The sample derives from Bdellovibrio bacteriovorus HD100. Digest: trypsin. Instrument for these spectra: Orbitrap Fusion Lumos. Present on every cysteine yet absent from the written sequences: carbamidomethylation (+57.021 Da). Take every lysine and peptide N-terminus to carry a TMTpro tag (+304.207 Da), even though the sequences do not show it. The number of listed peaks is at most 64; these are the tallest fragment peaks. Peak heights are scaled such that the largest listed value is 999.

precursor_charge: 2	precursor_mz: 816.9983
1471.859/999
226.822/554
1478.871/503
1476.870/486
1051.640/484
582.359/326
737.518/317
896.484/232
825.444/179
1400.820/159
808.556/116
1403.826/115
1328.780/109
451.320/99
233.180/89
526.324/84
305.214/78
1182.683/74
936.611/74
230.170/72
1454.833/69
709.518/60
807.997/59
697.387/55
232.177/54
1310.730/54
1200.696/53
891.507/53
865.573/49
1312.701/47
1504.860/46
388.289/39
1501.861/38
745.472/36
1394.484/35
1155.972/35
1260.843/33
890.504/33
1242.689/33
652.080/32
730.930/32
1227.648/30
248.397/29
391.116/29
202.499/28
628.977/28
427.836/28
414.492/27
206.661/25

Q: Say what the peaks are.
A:
y1 451.32
y2 582.36
y3 697.39
y5 825.44
y6 896.48
b1 737.52
b2 808.56
b3 865.57
b4 936.61
b5 1051.64
b5++ 526.32
b6 1182.68
a1 709.52
parent-H2O++ 808.00
tag ion 305.21

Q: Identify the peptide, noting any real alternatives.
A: KAGADMK, 0.99

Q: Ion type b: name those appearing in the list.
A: b1, b2, b3, b4, b5 and b6.

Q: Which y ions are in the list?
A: y1, y2, y3, y5 and y6.

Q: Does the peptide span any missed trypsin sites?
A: 1, located after K1.